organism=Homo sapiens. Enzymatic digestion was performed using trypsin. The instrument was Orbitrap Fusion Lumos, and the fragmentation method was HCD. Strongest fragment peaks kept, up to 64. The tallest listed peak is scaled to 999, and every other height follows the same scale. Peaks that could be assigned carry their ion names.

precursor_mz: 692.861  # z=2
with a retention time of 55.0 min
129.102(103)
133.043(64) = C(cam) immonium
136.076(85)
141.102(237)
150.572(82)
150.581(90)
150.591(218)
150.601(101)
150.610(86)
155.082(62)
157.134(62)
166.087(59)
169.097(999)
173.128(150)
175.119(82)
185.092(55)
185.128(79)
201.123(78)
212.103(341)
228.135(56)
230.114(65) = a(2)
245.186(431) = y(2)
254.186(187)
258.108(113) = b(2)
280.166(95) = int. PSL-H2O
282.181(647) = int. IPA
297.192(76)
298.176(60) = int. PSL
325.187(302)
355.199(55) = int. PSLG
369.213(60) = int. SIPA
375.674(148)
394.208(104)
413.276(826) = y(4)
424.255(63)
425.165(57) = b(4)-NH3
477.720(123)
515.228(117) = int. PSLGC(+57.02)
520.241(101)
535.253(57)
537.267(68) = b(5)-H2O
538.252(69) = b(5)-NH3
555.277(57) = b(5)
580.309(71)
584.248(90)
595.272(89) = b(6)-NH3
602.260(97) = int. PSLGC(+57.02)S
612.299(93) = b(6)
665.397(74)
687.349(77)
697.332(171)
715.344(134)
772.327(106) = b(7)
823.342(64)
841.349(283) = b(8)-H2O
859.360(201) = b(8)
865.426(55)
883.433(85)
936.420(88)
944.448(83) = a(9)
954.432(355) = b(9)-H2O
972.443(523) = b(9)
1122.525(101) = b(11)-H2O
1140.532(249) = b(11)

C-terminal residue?
Leucine or isoleucine, symbol L/I.

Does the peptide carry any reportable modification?
Yes, record carbamidomethylation on C7.

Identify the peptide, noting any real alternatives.
QEPSLGC(+57.02)SIPAIL (99%)

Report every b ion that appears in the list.
b2, b5, b6, b7, b8, b9 and b11.

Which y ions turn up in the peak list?
y2 and y4.